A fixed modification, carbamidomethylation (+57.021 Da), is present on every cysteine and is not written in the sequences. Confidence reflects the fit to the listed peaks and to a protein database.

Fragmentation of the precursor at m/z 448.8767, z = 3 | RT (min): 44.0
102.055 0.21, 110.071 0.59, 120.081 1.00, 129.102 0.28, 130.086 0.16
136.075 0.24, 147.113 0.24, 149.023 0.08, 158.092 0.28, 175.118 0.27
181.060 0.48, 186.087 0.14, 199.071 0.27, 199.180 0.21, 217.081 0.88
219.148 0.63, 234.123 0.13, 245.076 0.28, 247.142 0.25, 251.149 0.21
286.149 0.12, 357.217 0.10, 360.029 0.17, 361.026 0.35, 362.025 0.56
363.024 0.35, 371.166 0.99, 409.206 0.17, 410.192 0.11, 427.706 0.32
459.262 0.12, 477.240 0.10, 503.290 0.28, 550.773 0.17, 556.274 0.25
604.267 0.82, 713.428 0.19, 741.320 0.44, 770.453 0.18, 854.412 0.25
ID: DEFVLHGENER, 99%
Monoisotopic mass: 1343.6106 Da
Precursor error: -1.7 ppm
Matched intensity: 61%
Source protein: DNA-directed RNA polymerase I subunit RPA49 (RPA49, Q01080)
Protein's organism: Saccharomyces cerevisiae
Marked peaks: 102.055 is imm. E, 110.071 is imm. H, 120.081 is imm. F, 158.092 is y1-NH3, 175.118 is y1, 217.081 is a2, 219.148 is int FV-CO, 245.076 is b2, 247.142 is int FV, 251.149 is int LH, 286.149 is y2-H2O, 371.166 is y6++, 427.706 is y7++, 477.240 is y8++, 550.773 is y9++, 604.267 is y5, 741.320 is y6, 854.412 is y7

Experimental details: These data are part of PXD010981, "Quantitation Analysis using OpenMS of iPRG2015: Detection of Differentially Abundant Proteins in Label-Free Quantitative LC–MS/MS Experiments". Material from Saccharomyces cerevisiae was analysed. Sample details: strain: S288c (ATCC 204508); material: tryptic digest of whole cells with spiked-in protein digests; spike-in mixture: sample 1. The protease here was trypsin. Fragmentation by HCD; spectra measured on Q Exactive.